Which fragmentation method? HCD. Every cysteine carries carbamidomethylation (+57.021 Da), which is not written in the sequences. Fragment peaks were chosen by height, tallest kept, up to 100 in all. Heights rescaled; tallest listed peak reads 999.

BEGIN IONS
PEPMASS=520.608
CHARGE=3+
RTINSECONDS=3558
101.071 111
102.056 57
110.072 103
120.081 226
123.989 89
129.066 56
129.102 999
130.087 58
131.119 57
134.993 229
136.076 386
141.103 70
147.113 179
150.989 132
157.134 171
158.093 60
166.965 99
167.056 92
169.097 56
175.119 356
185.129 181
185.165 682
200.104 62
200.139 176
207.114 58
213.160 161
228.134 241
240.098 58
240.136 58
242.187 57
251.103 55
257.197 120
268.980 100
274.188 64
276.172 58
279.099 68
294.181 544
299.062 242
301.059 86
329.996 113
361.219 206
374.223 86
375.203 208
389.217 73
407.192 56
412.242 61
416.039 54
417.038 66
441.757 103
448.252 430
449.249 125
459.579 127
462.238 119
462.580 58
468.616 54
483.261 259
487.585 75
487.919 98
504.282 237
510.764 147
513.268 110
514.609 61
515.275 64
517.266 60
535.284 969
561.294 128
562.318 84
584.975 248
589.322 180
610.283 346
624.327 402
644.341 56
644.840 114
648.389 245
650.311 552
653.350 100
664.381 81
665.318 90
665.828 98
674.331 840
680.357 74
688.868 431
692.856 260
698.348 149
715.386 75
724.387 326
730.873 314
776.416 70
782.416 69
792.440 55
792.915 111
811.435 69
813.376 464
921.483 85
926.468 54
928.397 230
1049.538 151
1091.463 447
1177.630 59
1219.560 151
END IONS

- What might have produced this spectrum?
  VLKKYDYDSSSVR
Match confidence: 0.99

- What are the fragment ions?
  [(136.076, "imm Y"), (158.093, "y1-NH3+"), (175.119, "y1+"), (185.165, "a2+"), (213.160, "b2+"), (242.187, "internal-LK"), (251.103, "internal-YD-CO"), (257.197, "internal-KK"), (274.188, "y2+"), (279.099, "internal-YD"), (361.219, "y3+"), (374.223, "b6++"), (407.192, "y7++"), (448.252, "y4+"), (487.585, "y12+++"), (487.919, "y12+++ iso1"), (513.268, "b8++"), (514.609, "prec-H2O+++"), (535.284, "y5+"), (610.283, "y10++"), (650.311, "y6+"), (674.331, "y11++"), (730.873, "y12++"), (813.376, "y7+"), (928.397, "y8+"), (1091.463, "y9+"), (1219.560, "y10+")]